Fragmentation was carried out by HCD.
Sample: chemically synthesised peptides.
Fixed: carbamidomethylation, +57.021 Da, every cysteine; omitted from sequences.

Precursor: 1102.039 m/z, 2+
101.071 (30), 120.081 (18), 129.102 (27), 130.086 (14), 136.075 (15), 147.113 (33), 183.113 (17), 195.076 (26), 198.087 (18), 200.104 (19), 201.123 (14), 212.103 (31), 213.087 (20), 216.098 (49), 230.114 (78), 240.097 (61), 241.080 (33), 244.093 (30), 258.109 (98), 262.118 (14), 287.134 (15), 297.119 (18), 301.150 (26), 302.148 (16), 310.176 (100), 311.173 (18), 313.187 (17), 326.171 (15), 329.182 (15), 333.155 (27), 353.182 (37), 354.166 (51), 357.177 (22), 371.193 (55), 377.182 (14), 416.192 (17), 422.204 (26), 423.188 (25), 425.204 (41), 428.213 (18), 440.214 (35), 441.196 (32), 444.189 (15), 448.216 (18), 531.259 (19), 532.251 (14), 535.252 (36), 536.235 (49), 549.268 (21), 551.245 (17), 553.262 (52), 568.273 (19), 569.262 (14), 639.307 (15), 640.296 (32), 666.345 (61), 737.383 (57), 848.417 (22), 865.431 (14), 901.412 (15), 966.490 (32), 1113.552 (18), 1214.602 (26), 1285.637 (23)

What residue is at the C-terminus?
K (lysine).

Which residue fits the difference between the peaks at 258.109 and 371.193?
Delta = 113.084; match: leucine or isoleucine (L/I) (residue mass 113.084).

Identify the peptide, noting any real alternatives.
* QELSQANFATFTQALQDYK 0.99

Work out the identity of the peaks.
y1 147.113 | y2 310.176 | y3 425.204 | y4 553.262 | y5 666.345 | y6 737.383 | y8 966.490 | y9 1113.552 | y10 1214.602 | y11 1285.637 | b2 258.109 | b3 371.193 | y1-H2O 129.102 | y1-NH3 130.086 | y4-H2O 535.252 | y4-NH3 536.235 | y7-NH3 848.417 | b2-H2O 240.097 | b2-NH3 241.080 | b3-H2O 353.182 | b3-NH3 354.166 | b4-H2O 440.214 | b4-NH3 441.196 | b5-H2O 568.273 | b5-NH3 569.262 | b6-H2O 639.307 | b6-NH3 640.296 | b8-NH3 901.412 | a1 101.071 | a2 230.114 | internal LS-H2O 183.113 | internal SQ-H2O 198.087 | internal QA 200.104 | internal LS 201.123 | internal SQ 216.098 | internal QD 244.093 | internal NF 262.118 | internal SQA 287.134 | internal TQA 301.150 | internal LSQ-H2O 311.173 | internal QAL 313.187 | internal LSQ 329.182 | internal ANF 333.155 | internal LQD 357.177 | internal FTQ 377.182 | internal ALQD 428.213 | internal FTQA 448.216 | Imm-F 120.081 | Imm-Y 136.075